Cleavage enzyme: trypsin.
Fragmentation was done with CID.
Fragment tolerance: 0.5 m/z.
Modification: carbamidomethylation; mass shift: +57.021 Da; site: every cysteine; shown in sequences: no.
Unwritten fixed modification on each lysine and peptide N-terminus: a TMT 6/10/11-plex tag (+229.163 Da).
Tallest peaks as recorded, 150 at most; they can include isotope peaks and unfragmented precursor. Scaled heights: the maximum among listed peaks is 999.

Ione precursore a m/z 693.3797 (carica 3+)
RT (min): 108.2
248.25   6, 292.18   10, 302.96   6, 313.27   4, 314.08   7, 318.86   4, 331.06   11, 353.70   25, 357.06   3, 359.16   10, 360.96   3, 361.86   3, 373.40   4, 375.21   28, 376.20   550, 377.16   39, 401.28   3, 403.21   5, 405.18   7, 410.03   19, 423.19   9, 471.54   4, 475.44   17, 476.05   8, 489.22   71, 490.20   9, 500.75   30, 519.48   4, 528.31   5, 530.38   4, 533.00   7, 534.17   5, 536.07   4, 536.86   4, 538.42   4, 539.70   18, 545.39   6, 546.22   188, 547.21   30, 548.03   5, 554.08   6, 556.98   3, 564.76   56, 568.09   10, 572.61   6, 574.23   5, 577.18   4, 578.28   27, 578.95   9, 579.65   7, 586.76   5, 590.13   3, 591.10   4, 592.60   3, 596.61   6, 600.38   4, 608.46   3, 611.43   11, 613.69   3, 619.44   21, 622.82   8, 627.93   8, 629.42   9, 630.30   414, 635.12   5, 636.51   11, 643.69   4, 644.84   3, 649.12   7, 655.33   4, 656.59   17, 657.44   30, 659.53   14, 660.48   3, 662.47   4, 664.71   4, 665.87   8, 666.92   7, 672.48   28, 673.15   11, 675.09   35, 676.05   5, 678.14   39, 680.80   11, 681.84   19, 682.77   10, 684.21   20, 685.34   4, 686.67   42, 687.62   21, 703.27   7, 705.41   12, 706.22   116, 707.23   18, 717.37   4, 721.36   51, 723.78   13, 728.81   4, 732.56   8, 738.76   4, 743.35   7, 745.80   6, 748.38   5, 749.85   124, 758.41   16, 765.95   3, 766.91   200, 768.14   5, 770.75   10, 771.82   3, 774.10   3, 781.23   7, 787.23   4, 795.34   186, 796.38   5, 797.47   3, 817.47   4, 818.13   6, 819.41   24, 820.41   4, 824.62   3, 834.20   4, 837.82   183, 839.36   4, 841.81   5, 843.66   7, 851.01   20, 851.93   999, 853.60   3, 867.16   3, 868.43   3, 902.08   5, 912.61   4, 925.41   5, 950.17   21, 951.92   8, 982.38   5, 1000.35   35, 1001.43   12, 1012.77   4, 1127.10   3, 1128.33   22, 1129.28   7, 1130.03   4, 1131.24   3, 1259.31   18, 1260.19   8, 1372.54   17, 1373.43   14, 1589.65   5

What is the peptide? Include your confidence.
1) MSYLLYQMLCGIK [high, 99%]

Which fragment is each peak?
353.70 y4++, 376.20 y1, 377.16 y1 isotope, 489.22 y2, 490.20 y2 isotope, 500.75 b6++, 546.22 y3, 547.21 y3 isotope, 564.76 b7++, 630.30 b8++, 686.67 b9++, 706.22 y4 or b4-H2O, 766.91 b10++, 795.34 b11++, 819.41 y5, 820.41 y5 isotope, 851.93 b12++, 1000.35 b6, 1001.43 b6 isotope, 1128.33 b7, 1129.28 b7 isotope